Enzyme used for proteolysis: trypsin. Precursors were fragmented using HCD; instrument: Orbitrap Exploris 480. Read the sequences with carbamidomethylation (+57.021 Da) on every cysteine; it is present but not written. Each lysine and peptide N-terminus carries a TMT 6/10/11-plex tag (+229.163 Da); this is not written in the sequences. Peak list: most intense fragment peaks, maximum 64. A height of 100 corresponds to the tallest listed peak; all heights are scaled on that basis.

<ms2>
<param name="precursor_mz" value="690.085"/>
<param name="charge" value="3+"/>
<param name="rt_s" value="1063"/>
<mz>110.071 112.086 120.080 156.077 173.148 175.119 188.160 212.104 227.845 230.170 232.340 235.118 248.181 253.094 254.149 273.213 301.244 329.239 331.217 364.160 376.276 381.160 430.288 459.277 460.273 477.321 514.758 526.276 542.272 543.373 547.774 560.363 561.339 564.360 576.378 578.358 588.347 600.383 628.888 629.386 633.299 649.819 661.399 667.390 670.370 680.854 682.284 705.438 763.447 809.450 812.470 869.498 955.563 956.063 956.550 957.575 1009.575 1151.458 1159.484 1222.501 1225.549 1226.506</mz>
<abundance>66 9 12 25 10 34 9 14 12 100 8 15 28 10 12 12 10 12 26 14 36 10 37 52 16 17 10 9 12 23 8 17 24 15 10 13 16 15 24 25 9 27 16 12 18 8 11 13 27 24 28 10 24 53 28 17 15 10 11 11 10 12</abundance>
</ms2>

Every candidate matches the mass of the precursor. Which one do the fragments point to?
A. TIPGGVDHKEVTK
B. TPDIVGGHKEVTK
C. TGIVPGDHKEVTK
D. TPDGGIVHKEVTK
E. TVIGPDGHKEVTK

E. Compare the matched b and y ions: 6 for A, 8 for B, 6 for C, 6 for D and 11 for E.

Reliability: 99%
Labelled peaks:
y1 376.276
y2 477.321
y4 705.438
y7^2 628.888
y10^2 763.447
b1 331.217
b2 430.288
b3 543.373
b4 600.383
b6 812.470
b7 869.498
imm. H 110.071
whole tag 230.170
y7^2 isotope 629.386